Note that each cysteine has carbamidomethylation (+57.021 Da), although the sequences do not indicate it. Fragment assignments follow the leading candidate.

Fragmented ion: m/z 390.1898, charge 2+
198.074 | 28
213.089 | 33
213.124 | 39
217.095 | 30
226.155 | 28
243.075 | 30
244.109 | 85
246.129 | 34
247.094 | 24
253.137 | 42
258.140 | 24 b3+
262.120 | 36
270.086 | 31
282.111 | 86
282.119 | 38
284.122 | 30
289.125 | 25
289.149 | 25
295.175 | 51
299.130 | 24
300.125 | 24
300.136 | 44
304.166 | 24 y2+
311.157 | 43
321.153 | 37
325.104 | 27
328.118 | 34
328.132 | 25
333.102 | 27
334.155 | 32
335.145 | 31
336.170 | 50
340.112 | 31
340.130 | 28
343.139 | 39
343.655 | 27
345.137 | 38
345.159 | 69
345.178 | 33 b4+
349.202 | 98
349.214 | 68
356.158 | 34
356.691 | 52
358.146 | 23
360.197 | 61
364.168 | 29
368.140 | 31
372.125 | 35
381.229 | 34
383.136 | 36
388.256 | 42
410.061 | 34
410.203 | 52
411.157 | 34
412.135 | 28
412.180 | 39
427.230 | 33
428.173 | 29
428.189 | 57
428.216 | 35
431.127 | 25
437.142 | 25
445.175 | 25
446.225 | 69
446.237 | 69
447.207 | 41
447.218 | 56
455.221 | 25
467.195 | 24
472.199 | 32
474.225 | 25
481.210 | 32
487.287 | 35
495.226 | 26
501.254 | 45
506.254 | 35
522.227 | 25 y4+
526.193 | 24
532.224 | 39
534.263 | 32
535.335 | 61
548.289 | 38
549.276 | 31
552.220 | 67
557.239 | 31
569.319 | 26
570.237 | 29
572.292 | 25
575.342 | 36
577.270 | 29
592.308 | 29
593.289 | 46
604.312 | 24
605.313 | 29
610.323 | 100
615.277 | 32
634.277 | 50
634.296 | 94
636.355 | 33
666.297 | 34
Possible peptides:
#1 VTGSMER (moderate)

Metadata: The sample originates from Caulobacter vibrioides NA1000. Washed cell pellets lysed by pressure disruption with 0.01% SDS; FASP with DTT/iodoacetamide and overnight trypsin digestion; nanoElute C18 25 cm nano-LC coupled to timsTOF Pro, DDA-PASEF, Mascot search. Experimental condition: strain: NA1000; material: whole cells. Protease: trypsin. Data acquired on timsTOF Pro.